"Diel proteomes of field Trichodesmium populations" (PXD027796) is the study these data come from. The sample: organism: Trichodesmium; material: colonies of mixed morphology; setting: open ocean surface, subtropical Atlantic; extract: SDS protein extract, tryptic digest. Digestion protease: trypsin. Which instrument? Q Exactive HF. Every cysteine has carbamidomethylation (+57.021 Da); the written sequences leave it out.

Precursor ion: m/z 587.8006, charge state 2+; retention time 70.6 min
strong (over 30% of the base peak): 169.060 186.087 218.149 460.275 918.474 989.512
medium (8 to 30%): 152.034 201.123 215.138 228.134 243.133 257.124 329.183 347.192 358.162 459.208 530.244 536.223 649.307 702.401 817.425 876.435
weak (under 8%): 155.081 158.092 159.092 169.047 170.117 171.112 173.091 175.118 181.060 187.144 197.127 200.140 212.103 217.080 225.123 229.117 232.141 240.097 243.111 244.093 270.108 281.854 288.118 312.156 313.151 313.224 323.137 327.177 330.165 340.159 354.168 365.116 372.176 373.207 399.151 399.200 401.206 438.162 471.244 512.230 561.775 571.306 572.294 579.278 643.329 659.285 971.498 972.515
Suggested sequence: GQATDIEIEAK, confident
Modified residues: none
Molecular formula: C49H83N13O20
Monoisotopic mass: 1173.5877 Da
Precursor mass error: -0.9 ppm
Explained intensity: 77%
Cleavages seen: 7 of 10
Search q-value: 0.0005
Neutral mass: 1173.587 Da
Order not shown by the fragments: G1-Q2, I6-E7, A10-K11
Peak annotations: b2 (186.087); b2-NH3 (169.060); y9 (989.512); y8 (918.474); y2 (218.149); y4 (460.275); y7 (817.425); y3 (347.192); y6 (702.401); IE internal (243.133); b3 (257.124); y3-H2O (329.183); TDIE internal (459.208); DIE internal (358.162); IE-CO internal (215.138); y2-NH3 (201.123); DI internal (229.117); y9-H2O (971.498); a2 (158.092); ATD internal (288.118); y5-NH3 (572.294); b3-NH3 (240.097); AT-H2O internal (155.081); AT internal (173.091); y5-H2O (571.306); ATD-H2O internal (270.108); EIE internal (372.176); EIE-H2O internal (354.168); IE-H2O internal (225.123); DIEI internal (471.244); y2-H2O (200.140); TD internal (217.080); y3-NH3 (330.165); b4-H2O (340.159)